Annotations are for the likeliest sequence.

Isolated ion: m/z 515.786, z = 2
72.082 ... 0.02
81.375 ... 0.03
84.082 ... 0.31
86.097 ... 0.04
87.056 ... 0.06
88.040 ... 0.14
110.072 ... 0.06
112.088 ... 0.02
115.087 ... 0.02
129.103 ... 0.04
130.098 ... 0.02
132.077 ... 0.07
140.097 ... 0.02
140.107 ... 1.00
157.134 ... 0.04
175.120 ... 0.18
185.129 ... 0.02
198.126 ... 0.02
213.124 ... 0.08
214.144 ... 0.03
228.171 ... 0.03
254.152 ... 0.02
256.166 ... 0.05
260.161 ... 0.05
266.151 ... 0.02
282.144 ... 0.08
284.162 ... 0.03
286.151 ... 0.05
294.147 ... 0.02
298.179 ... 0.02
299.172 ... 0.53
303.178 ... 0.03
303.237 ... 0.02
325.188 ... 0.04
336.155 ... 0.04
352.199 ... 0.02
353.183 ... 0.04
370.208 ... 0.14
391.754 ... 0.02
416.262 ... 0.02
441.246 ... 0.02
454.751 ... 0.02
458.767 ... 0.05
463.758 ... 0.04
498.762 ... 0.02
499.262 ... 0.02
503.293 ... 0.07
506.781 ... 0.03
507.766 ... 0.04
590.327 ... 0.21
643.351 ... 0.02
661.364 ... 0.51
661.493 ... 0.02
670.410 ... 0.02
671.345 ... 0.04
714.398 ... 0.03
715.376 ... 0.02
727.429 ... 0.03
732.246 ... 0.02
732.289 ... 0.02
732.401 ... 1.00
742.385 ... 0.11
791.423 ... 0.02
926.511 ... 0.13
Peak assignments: 175.120 = y1; 303.178 = y2; 416.262 = y3; 503.293 = y4; 590.327 = y5; 661.364 = y6; 732.401 = y7; 458.767 = y8++; 299.172 = b2; 370.208 = b3; 441.246 = b4; 286.151 = y2-NH3; 643.351 = y6-H2O; 715.376 = y7-NH3; 282.144 = b2-NH3; 352.199 = b3-H2O; 353.183 = b3-NH3; 87.056 = a1; 506.781 = prec-H2O++; 228.171 = internal K(prop)A-CO; 256.166 = internal K(prop)A; 86.097 = imm(L/I); 112.088 = imm(R-NH3)
Proposed sequence: NK(prop)AASSIQR 90%
Formula: C42H75N15O15; Calculated mass: 1029.5567 Da; Intensity explained: 54%; Cleavages seen: 8 of 8; Observed mass: 1029.557 Da; Order not shown by the fragments: none

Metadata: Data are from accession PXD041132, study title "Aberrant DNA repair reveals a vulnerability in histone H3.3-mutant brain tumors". In terms of species, the sample is from Homo sapiens. Recorded for this sample: strain: U2OS; material: cells (histone gel bands from total extract). The peptides come from proteins digested with trypsin. Run on Q Exactive HF, fragmented with HCD.